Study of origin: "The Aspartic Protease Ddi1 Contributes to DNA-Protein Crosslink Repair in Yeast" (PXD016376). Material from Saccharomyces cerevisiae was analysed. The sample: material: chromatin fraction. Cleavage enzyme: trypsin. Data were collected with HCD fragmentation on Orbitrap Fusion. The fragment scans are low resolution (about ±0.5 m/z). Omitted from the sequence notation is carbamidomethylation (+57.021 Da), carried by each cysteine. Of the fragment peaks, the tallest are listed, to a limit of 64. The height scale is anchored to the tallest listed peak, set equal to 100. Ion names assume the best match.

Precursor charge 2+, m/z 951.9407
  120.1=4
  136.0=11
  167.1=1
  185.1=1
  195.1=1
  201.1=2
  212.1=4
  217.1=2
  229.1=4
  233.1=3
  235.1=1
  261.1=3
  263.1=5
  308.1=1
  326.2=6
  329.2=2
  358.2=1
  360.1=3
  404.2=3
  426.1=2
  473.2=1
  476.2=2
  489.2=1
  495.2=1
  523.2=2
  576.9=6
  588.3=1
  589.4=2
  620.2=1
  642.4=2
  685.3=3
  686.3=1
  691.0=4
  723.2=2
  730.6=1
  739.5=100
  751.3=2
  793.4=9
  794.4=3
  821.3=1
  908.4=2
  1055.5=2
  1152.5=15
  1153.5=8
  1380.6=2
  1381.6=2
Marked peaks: 136.0 is Imm-Y; 167.1 is y1-H2O; 185.1 is y1; 235.1 is a2; 263.1 is b2; 329.2 is y3; 426.1 is b3; 476.2 is y4; 523.2 is b4; 576.9 is y10 2+; 589.4 is y5; 620.2 is b5; 642.4 is y11 2+; 691.0 is y12 2+; 739.5 is y13 2+; 751.3 is b6; 793.4 is y7; 794.4 is y7 13C; 908.4 is y8; 1152.5 is y10; 1153.5 is y10 13C; 1380.6 is y12; 1381.6 is y12 13C
Candidates, best first:
1. FDYPPMPFDGFLFGSR(+10.01), 0.99
Modified residues: a heavy SILAC label on R16
Formula: C86[13C]6H121N15[15N]4O23S
Monoisotopic mass: 1901.8686 Da
Precursor error: -0.9 ppm
Explained intensity: 79%
Cleavages seen: 11 of 15
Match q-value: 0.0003
Taxon: Saccharomyces cerevisiae
Measured neutral mass: 1901.867 Da
Order not fixed by the main ion series: F1-D2, P7-F8, G10-F11, G14-S15